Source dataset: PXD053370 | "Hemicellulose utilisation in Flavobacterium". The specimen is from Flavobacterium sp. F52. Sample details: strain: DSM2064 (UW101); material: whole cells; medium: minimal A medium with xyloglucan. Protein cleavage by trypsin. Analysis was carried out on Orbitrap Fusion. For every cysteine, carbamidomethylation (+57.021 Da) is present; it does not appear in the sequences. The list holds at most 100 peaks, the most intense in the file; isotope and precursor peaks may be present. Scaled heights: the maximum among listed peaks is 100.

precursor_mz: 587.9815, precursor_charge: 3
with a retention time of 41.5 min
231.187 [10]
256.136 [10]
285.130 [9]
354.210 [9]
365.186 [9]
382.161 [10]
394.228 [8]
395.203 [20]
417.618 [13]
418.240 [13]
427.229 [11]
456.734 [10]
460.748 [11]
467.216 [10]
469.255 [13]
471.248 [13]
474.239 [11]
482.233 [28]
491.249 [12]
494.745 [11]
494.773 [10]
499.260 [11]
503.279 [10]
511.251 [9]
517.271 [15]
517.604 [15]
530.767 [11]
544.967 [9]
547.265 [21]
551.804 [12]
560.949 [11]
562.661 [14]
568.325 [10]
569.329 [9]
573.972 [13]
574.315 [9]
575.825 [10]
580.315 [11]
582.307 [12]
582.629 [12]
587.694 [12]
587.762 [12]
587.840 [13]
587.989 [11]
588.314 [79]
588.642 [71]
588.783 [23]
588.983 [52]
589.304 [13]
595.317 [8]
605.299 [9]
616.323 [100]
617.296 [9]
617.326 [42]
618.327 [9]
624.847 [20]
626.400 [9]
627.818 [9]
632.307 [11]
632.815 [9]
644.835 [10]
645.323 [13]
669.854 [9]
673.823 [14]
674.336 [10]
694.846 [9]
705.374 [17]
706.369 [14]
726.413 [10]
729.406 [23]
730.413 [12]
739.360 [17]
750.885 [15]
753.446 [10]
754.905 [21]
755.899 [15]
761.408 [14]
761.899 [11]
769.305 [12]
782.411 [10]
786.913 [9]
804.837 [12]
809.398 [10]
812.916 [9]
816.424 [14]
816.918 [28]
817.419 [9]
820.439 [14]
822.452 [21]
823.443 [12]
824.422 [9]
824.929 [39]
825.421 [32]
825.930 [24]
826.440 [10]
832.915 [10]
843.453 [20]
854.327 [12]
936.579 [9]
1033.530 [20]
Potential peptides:
1. LSSGHLIGGPNLFFFR, probability 99%
Theoretical neutral mass: 1760.9362 Da; Precursor error: -7.7 ppm; Bonds covered: 9 of 15; Observed mass: 1760.923 Da; Residues whose order the peaks leave open: S2-H5, I7-G8, F14-R16
What each peak is: 616.323 [y4], 617.326 [y4 isotope], 824.929 [y15^2], 482.233 [b5], 729.406 [y5], 822.452 [b9], 1033.530 [b11], 843.453 [y6], 395.203 [internal-SGHL], 517.271 [b11^2], 816.424 [y15-NH3^2], 469.255 [y3], 730.413 [y5 isotope], 582.307 [prec-NH3^3], 499.260 [y8^2], 587.989 [prec^3], 618.327 [y4 2nd isotope], 595.317 [b6]